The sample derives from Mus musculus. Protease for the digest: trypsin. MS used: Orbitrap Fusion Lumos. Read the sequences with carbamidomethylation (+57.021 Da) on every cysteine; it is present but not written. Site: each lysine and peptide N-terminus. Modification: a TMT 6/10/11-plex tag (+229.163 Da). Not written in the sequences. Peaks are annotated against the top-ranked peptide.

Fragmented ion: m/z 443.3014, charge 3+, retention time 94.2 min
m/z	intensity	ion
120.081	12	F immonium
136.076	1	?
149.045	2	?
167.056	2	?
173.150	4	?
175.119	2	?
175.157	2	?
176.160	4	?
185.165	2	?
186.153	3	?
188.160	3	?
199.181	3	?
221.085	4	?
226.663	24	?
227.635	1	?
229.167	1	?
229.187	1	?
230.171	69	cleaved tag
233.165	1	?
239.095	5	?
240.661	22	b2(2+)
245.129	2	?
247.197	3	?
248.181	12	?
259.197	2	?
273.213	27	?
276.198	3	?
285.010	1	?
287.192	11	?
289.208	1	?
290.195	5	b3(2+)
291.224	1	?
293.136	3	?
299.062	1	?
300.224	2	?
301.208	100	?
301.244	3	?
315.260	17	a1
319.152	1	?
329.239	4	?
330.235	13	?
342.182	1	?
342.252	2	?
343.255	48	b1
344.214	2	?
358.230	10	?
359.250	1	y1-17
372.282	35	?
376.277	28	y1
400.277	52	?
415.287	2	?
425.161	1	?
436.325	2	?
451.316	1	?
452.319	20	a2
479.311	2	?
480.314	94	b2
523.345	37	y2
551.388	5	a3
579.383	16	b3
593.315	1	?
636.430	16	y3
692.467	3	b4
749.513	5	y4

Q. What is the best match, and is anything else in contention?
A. LHVLLFK
Chance of being right: 0.99

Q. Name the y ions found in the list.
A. y1, y2, y3 and y4.

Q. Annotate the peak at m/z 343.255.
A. The ion b1 gives the peak at m/z 343.255; it corresponds to the first residue (L), charge 1+.